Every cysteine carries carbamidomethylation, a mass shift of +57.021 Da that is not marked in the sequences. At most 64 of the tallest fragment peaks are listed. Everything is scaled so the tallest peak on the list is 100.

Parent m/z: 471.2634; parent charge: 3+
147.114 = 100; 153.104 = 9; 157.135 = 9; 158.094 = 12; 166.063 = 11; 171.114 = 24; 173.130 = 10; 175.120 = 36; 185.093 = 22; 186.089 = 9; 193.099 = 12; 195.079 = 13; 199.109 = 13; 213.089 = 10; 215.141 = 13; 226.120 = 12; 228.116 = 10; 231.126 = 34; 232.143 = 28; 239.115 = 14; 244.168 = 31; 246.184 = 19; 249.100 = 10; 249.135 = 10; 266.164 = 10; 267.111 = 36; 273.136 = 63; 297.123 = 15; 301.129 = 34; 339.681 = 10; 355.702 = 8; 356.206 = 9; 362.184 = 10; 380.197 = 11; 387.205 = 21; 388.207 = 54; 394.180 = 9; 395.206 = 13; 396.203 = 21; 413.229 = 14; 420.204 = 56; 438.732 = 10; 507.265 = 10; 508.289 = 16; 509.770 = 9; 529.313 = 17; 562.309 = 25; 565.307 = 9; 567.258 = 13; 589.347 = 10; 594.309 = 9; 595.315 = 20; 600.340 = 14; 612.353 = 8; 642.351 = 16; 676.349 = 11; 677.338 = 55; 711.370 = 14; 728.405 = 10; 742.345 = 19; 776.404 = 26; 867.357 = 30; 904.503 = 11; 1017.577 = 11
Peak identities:
147.11,y1 +K
246.18,y2 +V
562.31,y5 +GQM
677.34,y6 +D
776.40,y7 +V
904.50,y8 +K
1017.58,y9 +I
642.35,y11 2+ +HE
266.16,b2 +KH
395.21,b3 +E
508.29,b4 +I
380.20,y7-NH3 2+
565.31,y10-NH3 2+
249.14,b2-NH3
509.77,b9-NH3 2+
Candidate sequences:
1. KHEIKVDGQMVK - 99%
Calculated monoisotopic mass: 1410.7653 Da; Precursor error: +2.2 ppm; Cleavages seen: 9 of 11; Order taken from the database: G8-M10

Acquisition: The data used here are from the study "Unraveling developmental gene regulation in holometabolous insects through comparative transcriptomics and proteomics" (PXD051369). The sample originates from Bombyx mori. Sample conditions: material: whole animal; time: egg, freshly laid (white); stage: egg. The digestion used trypsin. Note that the data were acquired on Orbitrap Exploris 480 with HCD fragmentation.